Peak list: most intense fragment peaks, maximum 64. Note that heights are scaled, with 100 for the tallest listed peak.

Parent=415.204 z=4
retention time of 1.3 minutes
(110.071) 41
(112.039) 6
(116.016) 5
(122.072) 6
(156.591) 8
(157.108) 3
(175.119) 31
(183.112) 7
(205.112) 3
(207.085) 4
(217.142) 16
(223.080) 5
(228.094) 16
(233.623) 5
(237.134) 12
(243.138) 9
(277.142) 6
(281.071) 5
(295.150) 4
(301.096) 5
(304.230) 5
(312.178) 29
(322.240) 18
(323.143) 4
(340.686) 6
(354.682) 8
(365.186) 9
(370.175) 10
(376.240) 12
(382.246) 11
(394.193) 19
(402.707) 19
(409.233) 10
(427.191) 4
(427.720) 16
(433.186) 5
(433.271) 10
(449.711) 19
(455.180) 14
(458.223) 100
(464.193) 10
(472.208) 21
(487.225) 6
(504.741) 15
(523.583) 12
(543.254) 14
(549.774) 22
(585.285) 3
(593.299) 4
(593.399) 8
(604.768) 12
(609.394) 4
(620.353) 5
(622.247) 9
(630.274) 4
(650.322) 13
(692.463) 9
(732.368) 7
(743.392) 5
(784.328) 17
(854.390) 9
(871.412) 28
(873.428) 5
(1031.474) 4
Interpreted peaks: b5++ 458.22, Imm-H 110.07, y1 175.12, y2 312.18, y7 871.41, b7-NH3++ 549.77, y3 472.21, b4++ 394.19, b5-NH3++ 449.71, y3-NH3++ 228.09, y8++ 504.74, y3-NH3 455.18, b3 650.32, b1 433.27, y7-NH3 854.39, y2++ 156.59, y5 630.27, b2 593.30, y2-NH3 295.15, int(GHQ) 323.14, b8-NH3++ 585.29, y1-H2O 157.11
Peptide: (+304.21)-QC(+57.02)GHQISAC(+57.02)HR (firm)
Modified residues: a TMTpro tag on the N-terminus, carbamidomethylation on C2 and carbamidomethylation on C9
Chemical formula: C60[13C]7H109N23[15N]2O20S2
Matched intensity: 55%
Bonds covered: 9 of 10
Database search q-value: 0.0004
From protein: Plasma kallikrein (KLKB1, P03952)
Organism: Homo sapiens
Residues the ladder does not order: S7-A8

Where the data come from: The material is from Homo sapiens. Post-mortem spinal cord tissue from C9orf72 ALS patients treated with the antisense oligonucleotide BIIB078, untreated C9orf72 ALS cases and controls was profiled by global proteomics to assess target engagement and proteome changes. Samples were TMT-multiplexed in two batches, each fractionated offline by high-pH reversed-phase chromatography. Sample details: run type: fraction series; material: spinal cord tissue; extract: high-pH reversed-phase peptide fraction; fraction: 58. The enzyme used for digestion was trypsin. The fragmentation method was HCD, and the measurements were made on Orbitrap Astral.